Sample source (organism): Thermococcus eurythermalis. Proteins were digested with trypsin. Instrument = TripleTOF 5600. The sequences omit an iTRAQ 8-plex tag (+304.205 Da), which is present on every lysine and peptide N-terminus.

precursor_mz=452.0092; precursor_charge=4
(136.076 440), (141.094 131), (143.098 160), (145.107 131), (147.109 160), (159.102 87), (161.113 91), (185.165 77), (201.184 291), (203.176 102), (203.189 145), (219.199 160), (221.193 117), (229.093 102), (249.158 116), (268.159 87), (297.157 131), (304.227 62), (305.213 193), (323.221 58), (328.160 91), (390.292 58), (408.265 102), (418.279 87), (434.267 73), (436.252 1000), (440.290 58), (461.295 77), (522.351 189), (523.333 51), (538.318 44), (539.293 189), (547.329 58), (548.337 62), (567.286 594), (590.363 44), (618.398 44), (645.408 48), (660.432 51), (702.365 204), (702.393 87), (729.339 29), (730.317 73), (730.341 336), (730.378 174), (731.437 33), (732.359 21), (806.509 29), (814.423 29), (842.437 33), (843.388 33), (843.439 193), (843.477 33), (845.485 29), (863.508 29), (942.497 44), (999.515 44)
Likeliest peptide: MMYIVGGNIAK
Confidence: 99%
Other candidates: nothing close
Formula: C67[13C]14H137N19[15N]2O20S2 | Mass error: -6.8 ppm | Backbone bonds with an ion: 7 of 10 | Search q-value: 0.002 | Protein's organism: Thermococcus eurythermalis | Observed mass: 1804.008 Da
Identified fragments: immonium Y (136.076); int GGN (229.093); cleaved tag (305.213); int VGGN (328.160); a1 (408.265); b1 (436.252); y2 (522.351); y8 2+ (538.318); a2 (539.293); b2 (567.286); y3-NH3 (618.398); a3 (702.365); b3 (730.341); y5 (806.509); b4 (843.439); y6 (863.508); b5 (942.497); b6 (999.515)